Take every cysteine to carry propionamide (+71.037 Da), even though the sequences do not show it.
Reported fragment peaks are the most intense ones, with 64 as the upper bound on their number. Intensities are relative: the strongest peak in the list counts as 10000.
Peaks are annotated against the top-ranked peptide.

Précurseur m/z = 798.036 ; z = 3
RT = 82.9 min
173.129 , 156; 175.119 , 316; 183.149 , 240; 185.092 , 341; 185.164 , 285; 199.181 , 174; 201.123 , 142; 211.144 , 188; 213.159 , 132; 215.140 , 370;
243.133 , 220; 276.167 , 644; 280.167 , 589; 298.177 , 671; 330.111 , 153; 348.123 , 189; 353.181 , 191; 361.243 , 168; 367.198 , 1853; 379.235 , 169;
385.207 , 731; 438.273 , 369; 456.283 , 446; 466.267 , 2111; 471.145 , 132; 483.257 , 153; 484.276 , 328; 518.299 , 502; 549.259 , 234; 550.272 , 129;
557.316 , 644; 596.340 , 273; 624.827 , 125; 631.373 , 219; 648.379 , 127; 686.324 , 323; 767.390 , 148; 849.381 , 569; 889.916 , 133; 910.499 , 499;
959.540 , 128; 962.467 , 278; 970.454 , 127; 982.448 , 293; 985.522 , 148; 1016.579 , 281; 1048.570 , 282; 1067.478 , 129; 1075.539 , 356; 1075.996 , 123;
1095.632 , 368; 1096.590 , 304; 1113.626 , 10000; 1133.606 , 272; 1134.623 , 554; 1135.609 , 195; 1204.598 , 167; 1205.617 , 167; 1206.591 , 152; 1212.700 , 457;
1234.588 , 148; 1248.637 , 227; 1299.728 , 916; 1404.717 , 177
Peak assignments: {"175.119": "y1", "215.140": "a2", "243.133": "b2", "276.167": "y2", "549.259": "y5", "686.324": "y6", "767.390": "y13 2+", "849.381": "y7", "962.467": "y8", "982.448": "y17 2+", "1075.539": "y9", "1204.598": "y10", "1404.717": "y12"}
Potential peptides:
1. LEWGEDEESLELIYHGTDTR (90%)
Intensity explained: 13%; Bond coverage: 12 of 19; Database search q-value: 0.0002; Protein's organism: Homo sapiens; Residues whose order the peaks leave open: L1-E2, G4-E7, S9-L10, G16-D18

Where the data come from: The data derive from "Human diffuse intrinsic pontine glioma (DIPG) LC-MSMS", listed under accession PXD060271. The biological material was derived from Homo sapiens. Protein digestion was performed with trypsin. Instrument: Q Exactive HF, HCD.